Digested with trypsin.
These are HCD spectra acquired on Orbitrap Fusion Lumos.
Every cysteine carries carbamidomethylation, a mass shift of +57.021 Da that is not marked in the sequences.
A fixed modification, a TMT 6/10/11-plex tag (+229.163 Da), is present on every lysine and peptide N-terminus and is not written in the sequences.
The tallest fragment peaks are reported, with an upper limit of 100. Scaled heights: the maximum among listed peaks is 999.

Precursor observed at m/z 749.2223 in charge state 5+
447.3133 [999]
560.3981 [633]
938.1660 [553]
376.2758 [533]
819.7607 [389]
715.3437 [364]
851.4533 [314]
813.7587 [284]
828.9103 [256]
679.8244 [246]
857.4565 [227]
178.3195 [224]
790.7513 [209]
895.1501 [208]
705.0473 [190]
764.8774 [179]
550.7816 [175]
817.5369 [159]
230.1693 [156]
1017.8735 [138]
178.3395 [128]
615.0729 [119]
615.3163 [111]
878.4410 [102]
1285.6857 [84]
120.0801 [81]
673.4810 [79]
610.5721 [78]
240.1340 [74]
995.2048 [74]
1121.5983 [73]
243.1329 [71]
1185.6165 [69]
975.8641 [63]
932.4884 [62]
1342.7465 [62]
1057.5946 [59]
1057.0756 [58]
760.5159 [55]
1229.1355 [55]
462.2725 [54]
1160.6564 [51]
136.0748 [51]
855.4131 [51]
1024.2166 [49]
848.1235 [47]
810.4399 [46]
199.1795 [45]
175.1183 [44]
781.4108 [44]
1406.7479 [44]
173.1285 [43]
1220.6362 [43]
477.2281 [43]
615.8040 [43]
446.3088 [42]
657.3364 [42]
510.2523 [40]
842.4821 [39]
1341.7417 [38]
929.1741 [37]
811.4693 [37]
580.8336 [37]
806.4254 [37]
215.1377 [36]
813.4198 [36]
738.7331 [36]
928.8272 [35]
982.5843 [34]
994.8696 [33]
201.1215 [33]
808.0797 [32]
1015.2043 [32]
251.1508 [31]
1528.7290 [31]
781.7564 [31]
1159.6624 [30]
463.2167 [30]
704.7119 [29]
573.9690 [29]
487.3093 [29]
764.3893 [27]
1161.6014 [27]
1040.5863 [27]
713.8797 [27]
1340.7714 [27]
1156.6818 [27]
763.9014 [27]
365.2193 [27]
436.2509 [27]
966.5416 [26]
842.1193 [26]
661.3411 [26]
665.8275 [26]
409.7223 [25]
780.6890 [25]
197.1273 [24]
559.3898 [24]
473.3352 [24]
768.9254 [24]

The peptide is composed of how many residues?
27 amino acid residues.

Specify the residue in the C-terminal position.
Lysine (K).

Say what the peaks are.
| m/z | ion |
|---|---|
| 376.2758 | y1 |
| 447.3133 | y2 |
| 560.3981 | y3 |
| 673.4810 | y4 |
| 760.5159 | y5 |
| 817.5369 | y6 |
| 251.1508 | b2(2+) |
| 436.2509 | b5(2+) |
| 550.7816 | b7(2+) |
| 679.8244 | b9(2+) |
| 715.3437 | b10(2+) |
| 764.8774 | b11(2+) |
| 828.9103 | b12(2+) |
| 878.4410 | b13(2+) |
| 1057.0756 | b14(2+) |
| 705.0473 | b14(3+) |
| 1121.5983 | b15(2+) |
| 1185.6165 | b16(2+) |
| 790.7513 | b16(3+) |
| 1229.1355 | b17(2+) |
| 819.7607 | b17(3+) |
| 1285.6857 | b18(2+) |
| 857.4565 | b18(3+) |
| 895.1501 | b19(3+) |
| 1406.7479 | b20(2+) |
| 938.1660 | b20(3+) |
| 975.8641 | b21(3+) |
| 994.8696 | b22(3+) |
| 1220.6362 | b17-NH3(2+) |
| 215.1377 | LE-CO internal |
| 243.1329 | LE internal |
| 487.3093 | KE internal |
| 230.1693 | cleaved tag |
| 995.2048 | b22(3+)+i |

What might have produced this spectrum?
RDIQENDEEAVQVKEQSILELGSLLAK
Assignment confidence: 99%

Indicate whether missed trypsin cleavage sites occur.
Yes; the enzyme missed 2, after R1 and K14.

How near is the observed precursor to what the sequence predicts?
The calculated m/z comes out at 749.2227, for an error of -0.5 ppm.

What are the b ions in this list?
b2, b5, b7, b9, b10, b11, b12, b13, b14, b15, b16, b17, b18, b19, b20, b21 and b22.